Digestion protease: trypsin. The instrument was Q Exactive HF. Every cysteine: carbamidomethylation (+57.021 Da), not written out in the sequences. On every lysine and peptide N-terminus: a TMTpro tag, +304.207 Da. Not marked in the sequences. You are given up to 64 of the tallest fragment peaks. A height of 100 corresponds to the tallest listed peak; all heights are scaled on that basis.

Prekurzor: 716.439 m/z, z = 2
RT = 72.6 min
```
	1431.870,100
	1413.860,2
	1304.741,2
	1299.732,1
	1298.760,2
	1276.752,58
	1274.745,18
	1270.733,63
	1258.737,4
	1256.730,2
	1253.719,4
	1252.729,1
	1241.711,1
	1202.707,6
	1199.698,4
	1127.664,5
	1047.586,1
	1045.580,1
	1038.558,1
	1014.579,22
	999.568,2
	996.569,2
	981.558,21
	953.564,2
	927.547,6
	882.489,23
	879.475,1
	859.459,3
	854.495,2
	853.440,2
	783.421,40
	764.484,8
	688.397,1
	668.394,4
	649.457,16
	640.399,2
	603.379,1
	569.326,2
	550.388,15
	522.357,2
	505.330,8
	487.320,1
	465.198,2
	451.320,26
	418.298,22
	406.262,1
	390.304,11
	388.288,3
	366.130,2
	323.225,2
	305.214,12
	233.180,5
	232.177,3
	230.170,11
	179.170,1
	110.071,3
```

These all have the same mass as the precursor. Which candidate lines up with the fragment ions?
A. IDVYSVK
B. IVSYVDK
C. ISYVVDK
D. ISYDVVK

The peptide is ISYDVVK (D).

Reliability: 99%
Annotated peaks: 305.21 = cleaved tag, 366.13 = int(SYD), 390.30 = a1, 418.30 = b1, 451.32 = y1, 465.20 = int(SYDV), 487.32 = b2-H2O, 505.33 = b2, 550.39 = y2, 640.40 = a3, 649.46 = y3, 668.39 = b3, 764.48 = y4, 783.42 = b4, 854.50 = a5, 882.49 = b5, 927.55 = y5, 953.56 = a6, 981.56 = b6, 996.57 = y6-H2O, 1014.58 = y6, 1431.87 = precursor